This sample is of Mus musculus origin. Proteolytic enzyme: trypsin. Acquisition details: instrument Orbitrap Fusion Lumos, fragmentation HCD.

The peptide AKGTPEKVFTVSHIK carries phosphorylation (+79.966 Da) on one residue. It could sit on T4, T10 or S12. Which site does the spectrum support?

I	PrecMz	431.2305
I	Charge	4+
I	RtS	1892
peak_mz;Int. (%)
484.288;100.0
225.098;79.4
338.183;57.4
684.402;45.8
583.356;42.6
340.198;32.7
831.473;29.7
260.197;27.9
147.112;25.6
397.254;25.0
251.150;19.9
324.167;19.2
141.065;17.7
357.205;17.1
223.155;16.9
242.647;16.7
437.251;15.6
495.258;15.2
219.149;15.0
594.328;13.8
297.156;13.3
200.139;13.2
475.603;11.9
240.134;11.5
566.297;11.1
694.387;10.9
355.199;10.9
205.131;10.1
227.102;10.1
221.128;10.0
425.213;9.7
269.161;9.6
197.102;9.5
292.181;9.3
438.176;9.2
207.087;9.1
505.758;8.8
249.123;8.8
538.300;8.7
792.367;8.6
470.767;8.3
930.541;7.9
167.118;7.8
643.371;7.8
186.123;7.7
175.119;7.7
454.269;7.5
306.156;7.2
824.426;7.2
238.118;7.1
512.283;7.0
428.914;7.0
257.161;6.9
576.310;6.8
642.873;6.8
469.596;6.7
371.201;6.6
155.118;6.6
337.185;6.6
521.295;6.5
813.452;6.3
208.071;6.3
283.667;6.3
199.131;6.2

Assigned site T4: AKGT[Phospho]PEKVFTVSHIK. b4 at 438.176, y6 at 684.402 and y7 at 831.473 can be explained by T4 but not by T10. Putting the modification on T4 matches y4 at 484.288, y5 at 583.356 and y6 at 684.402; putting it on S12 does not.

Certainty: 99%
Explained peaks:
mz,ion
147.112,y1
186.123,internal KG
197.102,internal SH-CO
199.131,y3++
200.139,b2
207.087,internal SH-H2O
221.128,internal FT-CO
223.155,internal HI-CO
225.098,internal SH
227.102,internal PE
240.134,b3-NH3
242.647,y4++
249.123,internal FT
251.150,internal HI
257.161,b3
260.197,y2
283.667,y5-NH3++
292.181,y5++
306.156,internal VSH-H2O
324.167,internal VSH
337.185,internal PEK-H2O
338.183,internal SHI
340.198,b4-H3PO4
355.199,internal PEK
397.254,y3
425.213,internal TVSH
428.914,y11+++
437.251,b5-H3PO4
438.176,b4
454.269,internal PEKV
470.767,b9-H3PO4++
484.288,y4
521.295,b10-H3PO4++
566.297,b6-H3PO4
583.356,y5
642.873,y11++
643.371,y11++ isotope
684.402,y6
694.387,b7-H3PO4
792.367,b7
831.473,y7
930.541,y8